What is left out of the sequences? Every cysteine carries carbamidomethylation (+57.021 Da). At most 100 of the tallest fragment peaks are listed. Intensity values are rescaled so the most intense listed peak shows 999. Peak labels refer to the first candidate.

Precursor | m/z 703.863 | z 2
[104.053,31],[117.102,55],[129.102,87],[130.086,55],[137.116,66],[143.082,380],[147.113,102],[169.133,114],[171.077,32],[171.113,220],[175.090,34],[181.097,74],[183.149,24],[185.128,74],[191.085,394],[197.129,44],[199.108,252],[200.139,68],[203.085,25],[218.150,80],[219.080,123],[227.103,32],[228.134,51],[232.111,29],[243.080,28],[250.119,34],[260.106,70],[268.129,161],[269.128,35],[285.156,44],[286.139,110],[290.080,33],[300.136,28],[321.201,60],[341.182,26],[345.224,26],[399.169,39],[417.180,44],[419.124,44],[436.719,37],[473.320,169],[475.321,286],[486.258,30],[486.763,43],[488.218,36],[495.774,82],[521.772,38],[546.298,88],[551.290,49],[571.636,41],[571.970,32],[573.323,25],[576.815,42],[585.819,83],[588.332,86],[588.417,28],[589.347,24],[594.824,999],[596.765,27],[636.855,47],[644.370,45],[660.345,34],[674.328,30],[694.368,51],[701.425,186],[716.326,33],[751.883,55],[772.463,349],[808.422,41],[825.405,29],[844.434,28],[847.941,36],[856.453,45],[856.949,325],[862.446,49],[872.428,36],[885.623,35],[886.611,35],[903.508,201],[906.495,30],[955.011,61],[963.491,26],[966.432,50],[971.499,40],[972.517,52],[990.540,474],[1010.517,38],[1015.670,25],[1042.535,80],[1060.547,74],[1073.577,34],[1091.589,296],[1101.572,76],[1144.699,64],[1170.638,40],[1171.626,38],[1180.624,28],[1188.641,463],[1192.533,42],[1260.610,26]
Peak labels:
- y(1), 147.113
- y(2), 218.150
- y(4), 473.320
- y(6), 701.425
- y(7), 772.463
- y(8), 903.508
- y(9), 990.540
- y(9)²⁺, 495.774
- y(10), 1091.589
- y(10)²⁺, 546.298
- y(11), 1188.641
- y(11)²⁺, 594.824
- y(12)²⁺, 660.345
- b(2), 219.080
- b(4), 417.180
- b(12), 1260.610
- y(1)-H2O, 129.102
- y(1)-NH3, 130.086
- y(2)-H2O, 200.139
- y(10)-H2O, 1073.577
- y(11)-H2O, 1170.638
- y(11)-H2O²⁺, 585.819
- b(4)-H2O, 399.169
- a(2), 191.085
- internal VA, 171.113
- internal MA-CO, 175.090
- internal PT-H2O, 181.097
- internal AL, 185.128
- internal PT, 199.108
- internal MA, 203.085
- internal PTS-H2O, 268.129
- internal PTS, 286.139
- internal PTSMA, 488.218
- imm M, 104.053
Shortlist:
#1 SMPTSMALDRVAK [very high]
Mods: none
Calculated monoisotopic mass: 1405.7058 Da
Source protein: Phosphoglucomutase-like protein 5 (PGM5, Q15124)
Location: 339-351
Species: Homo sapiens
Precursor neutral mass: 1405.711 Da
Order not shown by the fragments: L8-D9, R10-V11

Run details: Source species: Homo sapiens. Conditions of this sample: material: prostate tissue, FFPE radical prostatectomy; extract: whole cell protein extract, FASP digest; method: super-SILAC spike-in, SAX fractionation, Q Exactive. Protease for the digest: trypsin. These are HCD spectra.